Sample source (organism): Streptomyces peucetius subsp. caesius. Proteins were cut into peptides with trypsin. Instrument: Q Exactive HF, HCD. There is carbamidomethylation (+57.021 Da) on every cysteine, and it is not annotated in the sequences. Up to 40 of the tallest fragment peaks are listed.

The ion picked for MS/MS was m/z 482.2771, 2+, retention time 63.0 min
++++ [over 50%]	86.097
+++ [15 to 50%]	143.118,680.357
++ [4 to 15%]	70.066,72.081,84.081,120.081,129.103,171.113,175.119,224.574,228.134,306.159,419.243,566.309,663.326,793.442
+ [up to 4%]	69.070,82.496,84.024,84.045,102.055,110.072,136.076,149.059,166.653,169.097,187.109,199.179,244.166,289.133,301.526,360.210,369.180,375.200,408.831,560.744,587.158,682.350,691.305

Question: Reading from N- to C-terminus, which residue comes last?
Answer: R = arginine.

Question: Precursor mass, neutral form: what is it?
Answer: Applying (m/z − 1.00728) × 2 yields 962.540 Da.

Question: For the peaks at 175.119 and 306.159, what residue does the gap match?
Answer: The step is 131.040; methionine (M) has residue mass 131.040 and matches it.

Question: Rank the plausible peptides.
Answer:
#1 GLINFLMR: 99%

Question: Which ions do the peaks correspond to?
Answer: 86.097: immonium L/I, 120.081: immonium F, 143.118: a2, 171.113: b2, 175.119: y1, 228.134: int. IN, 289.133: y2-NH3, 306.159: y2, 375.200: int. INF, 419.243: y3, 566.309: y4, 663.326: y5-NH3, 680.357: y5, 793.442: y6

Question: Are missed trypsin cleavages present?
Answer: There are none.

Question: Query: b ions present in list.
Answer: b2.

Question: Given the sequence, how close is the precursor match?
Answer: Error in ppm: +2.6 (calculated m/z 482.2759).